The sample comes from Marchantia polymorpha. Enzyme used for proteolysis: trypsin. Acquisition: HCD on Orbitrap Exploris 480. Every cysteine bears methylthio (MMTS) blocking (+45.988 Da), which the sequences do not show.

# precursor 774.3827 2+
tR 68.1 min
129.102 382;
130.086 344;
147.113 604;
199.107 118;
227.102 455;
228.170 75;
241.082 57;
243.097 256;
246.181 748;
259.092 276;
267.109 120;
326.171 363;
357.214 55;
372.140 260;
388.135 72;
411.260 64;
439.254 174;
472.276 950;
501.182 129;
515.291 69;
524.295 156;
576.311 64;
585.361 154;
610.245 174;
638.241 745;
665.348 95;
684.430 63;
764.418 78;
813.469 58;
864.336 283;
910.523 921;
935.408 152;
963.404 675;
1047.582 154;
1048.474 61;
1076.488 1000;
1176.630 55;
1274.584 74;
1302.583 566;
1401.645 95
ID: (+42.01)-AEEEHPEVLPEVK
Reliability: almost certain, 99%
PTMs: acetylation on the N-terminus; Chemical formula: C68H106N16O25; Mass error: -0.4 ppm; Matched intensity: 98%; Cleavages seen: 10 of 12; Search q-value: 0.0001; Taxon: Marchantia polymorpha; Precursor neutral mass: 1546.751 Da
Assignments: {"129.102": "y1-H2O", "130.086": "y1-NH3", "147.113": "y1", "199.107": "internal-PE-CO", "227.102": "internal-PE", "228.170": "y2-H2O", "241.082": "internal-EE-H2O", "243.097": "b2", "246.181": "y2", "259.092": "internal-EE", "267.109": "internal-EH", "326.171": "internal-PEV", "357.214": "y3-H2O", "372.140": "b3", "388.135": "internal-EEE", "439.254": "internal-PEVL", "472.276": "y4", "501.182": "b4", "515.291": "y9-H2O++", "524.295": "y9++", "585.361": "y5", "610.245": "a5", "638.241": "b5", "665.348": "internal-PEVLPE", "684.430": "y6", "813.469": "y7", "864.336": "b7", "910.523": "y8", "935.408": "a8", "963.404": "b8", "1047.582": "y9", "1076.488": "b9", "1176.630": "y10", "1274.584": "a11", "1302.583": "b11", "1401.645": "b12"}